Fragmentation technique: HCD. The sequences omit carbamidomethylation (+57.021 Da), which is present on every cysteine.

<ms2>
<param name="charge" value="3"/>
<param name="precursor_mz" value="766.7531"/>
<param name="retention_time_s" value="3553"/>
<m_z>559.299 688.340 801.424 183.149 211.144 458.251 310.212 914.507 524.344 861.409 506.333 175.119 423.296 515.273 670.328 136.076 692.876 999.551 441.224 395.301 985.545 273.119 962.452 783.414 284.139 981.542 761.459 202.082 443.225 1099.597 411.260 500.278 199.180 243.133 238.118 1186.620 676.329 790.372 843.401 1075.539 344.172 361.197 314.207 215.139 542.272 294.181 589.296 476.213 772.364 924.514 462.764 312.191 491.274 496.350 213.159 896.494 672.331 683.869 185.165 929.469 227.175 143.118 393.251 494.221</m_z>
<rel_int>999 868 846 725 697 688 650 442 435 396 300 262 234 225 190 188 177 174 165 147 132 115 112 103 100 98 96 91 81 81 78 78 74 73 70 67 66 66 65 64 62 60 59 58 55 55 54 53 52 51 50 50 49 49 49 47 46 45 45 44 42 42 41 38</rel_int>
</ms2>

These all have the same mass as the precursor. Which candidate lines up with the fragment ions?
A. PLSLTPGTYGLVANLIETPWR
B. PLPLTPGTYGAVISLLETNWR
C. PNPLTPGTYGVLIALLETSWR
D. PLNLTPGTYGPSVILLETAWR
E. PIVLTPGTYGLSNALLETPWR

Answer: E
How many b and y ions match? 10 for A, 3 for B, 2 for C, 3 for D and 15 for E.

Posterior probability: 0.99
Fragment assignments:
175.119,y1
361.197,y2
458.251,y3
559.299,y4
688.340,y5
801.424,y6
914.507,y7
985.545,y8
1099.597,y9
1186.620,y10
211.144,b2
310.212,b3
423.296,b4
524.344,b5
999.551,b10
344.172,y2-NH3
441.224,y3-NH3
542.272,y4-NH3
670.328,y5-H2O
783.414,y6-H2O
896.494,y7-H2O
929.469,y17-H2O 2+
506.333,b5-H2O
761.459,b8-H2O
924.514,b9-H2O
981.542,b10-H2O
183.149,a2
395.301,a4
496.350,a5
185.165,int. IV-CO
199.180,int. LL-CO
202.082,int. SN
213.159,int. IV
215.139,int. LT
227.175,int. LL
243.133,int. LE
273.119,int. SNA
284.139,int. PW
294.181,int. LTP-H2O
312.191,int. LTP
314.207,int. VLT
411.260,int. VLTP
476.213,int. PGTYG
589.296,int. PGTYGL
136.076,immonium Y